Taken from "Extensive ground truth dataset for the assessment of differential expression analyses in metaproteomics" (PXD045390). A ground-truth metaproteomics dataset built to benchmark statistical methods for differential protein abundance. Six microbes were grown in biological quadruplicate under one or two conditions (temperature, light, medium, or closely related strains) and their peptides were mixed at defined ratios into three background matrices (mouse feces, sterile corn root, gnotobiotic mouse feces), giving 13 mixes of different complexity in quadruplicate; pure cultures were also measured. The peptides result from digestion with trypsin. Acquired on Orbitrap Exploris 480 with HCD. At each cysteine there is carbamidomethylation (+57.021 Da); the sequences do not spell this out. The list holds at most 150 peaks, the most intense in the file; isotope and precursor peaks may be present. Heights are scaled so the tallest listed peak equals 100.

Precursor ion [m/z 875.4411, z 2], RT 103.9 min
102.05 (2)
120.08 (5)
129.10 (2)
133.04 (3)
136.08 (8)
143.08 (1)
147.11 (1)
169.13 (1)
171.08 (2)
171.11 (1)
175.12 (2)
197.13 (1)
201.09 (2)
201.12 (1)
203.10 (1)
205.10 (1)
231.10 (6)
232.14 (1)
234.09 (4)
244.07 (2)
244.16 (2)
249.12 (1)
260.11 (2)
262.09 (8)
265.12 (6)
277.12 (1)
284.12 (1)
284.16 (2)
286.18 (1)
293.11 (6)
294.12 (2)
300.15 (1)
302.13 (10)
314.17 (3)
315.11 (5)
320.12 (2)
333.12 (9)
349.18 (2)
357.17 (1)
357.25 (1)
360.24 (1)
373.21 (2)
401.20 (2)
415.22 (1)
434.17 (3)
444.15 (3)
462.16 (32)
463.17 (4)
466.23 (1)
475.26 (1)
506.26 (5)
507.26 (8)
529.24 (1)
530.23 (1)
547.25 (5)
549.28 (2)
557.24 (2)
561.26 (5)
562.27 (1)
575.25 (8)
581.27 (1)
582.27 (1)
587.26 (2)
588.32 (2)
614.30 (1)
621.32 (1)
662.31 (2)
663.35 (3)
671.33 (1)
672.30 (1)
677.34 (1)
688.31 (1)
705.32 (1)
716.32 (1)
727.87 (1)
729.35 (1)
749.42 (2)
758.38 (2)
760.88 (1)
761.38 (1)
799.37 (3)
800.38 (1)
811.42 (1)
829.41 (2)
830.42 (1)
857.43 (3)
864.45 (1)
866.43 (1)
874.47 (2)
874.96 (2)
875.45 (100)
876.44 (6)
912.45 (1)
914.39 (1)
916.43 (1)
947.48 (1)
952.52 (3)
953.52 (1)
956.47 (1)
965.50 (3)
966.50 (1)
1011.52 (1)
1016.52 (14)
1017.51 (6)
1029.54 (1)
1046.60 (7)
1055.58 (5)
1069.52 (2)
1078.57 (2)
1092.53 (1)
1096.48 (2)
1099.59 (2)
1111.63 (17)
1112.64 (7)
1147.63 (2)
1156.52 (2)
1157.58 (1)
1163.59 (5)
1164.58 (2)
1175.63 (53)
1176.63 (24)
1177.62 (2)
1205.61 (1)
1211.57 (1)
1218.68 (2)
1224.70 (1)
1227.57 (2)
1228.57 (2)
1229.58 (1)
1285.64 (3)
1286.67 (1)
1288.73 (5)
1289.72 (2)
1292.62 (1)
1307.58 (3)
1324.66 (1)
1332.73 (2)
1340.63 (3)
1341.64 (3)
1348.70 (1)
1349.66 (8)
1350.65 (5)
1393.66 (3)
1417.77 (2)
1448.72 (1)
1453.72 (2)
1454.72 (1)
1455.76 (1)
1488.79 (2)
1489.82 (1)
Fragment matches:
147.11 → y1
749.42 → y7
864.45 → y8
965.50 → y9
1078.57 → y10
1175.63 → y11
588.32 → y11 2+
1288.73 → y12
1417.77 → y13
1488.79 → y14
262.09 → b2
333.12 → b3
462.16 → b4
575.25 → b5
672.30 → b6
129.10 → y1-H2O
947.48 → y9-H2O
1111.63 → y11-CH4SO
244.07 → b2-H2O
315.11 → b3-H2O
444.15 → b4-H2O
557.24 → b5-H2O
133.04 → a1
234.09 → a2
547.25 → a5
866.43 → prec-H2O 2+
284.12 → internal-TAE-H2O
302.13 → internal-TAE
314.17 → internal-AEI
401.20 → internal-LTDA
415.22 → internal-TAEI
102.05 → immonium E
463.17 → b4 iso1
966.50 → y9 iso1
1112.64 → y11-CH4SO iso1
1176.63 → y11 iso1
1289.72 → y12 iso1
Possible peptides:
1. CTAEIPLTDAM(ox)IASLK - confident
Modifications: oxidation on M11
Mass error: -0.7 ppm
Explained intensity: 40%
Cleavages seen: 9 of 15
Neutral mass: 1748.868 Da
Order not shown by the fragments: C1-T2, A10-L15
Probable second peptide in the scan: YEFGTDGDGNIILADEIHTPDSSR [z=3] - y1 175.12, b2 293.11, y3 349.18, y5 561.26, y7 799.37, y8 912.45, y10 1156.52, y12 1340.63, y13 1453.72